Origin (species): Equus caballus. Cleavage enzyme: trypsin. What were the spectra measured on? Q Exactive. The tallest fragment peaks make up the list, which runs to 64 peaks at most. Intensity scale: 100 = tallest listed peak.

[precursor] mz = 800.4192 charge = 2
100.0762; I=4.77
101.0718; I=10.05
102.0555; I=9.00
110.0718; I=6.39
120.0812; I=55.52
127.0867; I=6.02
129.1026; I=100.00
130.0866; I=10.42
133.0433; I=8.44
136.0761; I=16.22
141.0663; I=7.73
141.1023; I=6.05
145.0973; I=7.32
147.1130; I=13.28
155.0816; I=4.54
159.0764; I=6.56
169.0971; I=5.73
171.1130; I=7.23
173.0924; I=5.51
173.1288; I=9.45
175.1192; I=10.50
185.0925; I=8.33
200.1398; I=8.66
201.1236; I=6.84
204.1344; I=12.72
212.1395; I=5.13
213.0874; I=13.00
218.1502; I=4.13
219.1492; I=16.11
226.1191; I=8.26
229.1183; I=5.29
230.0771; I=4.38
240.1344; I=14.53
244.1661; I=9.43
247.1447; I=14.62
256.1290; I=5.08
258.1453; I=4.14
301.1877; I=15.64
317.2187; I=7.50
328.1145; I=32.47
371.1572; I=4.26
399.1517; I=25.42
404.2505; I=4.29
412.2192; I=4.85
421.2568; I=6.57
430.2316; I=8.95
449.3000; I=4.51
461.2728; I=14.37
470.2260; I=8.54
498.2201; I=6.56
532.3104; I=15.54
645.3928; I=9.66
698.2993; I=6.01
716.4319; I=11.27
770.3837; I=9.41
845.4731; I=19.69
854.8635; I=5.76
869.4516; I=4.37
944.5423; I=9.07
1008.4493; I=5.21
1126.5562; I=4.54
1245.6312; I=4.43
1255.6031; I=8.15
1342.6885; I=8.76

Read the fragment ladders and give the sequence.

Taking the precursor at m/z 800.4192 with its charge of 2+, we get a neutral mass of 1598.824 Da.

y ladder, read from the C-terminal end, beginning with water plus a proton (19.018):
y1 147.1130: +128.0952 = K
y2 204.1344: +57.0214 = G
y3 317.2187: +113.0843 = L/I
y4 404.2505: +87.0318 = S
y5 461.2728: +57.0223 = G
y6 532.3104: +71.0376 = A
y7 645.3928: +113.0824 = L/I
y8 716.4319: +71.0391 = A
y9 845.4731: +129.0412 = E
y10 944.5423: +99.0692 = V
y? 1245.6312: +301.0889 = possibly D + W
y? 1342.6885: +97.0573 = P
Difference between MH+ and the last y ion: 257.14 = possibly E + K, or R + T

Starting from a proton (1.007), the b series reads from the N-terminus:
b2 159.0764: +158.0691 = possibly A + S, or G + T
b3 258.1453: +99.0689 = V
b5 470.2260: +212.0807 = possibly D + P

Across the two ladders, b 470.2260 to the complement of y 1245.6312: 115.02 = D
Across the two ladders, b 470.2260 to the complement of y 944.5423: 186.07 = possibly W, or A + D, or E + G

Combined: [gap 158.0691]VPD[gap 186.07]VEALAGSLGK. These steps give only the mass of each gap. Read L as L or I.

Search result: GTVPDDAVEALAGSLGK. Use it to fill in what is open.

158.0691 Da is GT, whose residues add up to 158.069.
186.07 Da is DA, whose residues add up to 186.064.
Peptide mass: 1598.815 Da (calculated).

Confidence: high
Peak identities:
  147.1130 y1
  204.1344 y2
  317.2187 y3
  404.2505 y4
  461.2728 y5
  532.3104 y6
  645.3928 y7
  716.4319 y8
  845.4731 y9
  944.5423 y10
  1245.6312 y13
  1342.6885 y14
  159.0764 b2
  258.1453 b3
  470.2260 b5
  129.1026 y1-H2O
  130.0866 y1-NH3
  141.0663 b2-H2O
  240.1344 b3-H2O
  328.1145 int(PDD)
  399.1517 int(PDDA)
  498.2201 int(PDDAV)
  102.0555 Imm-E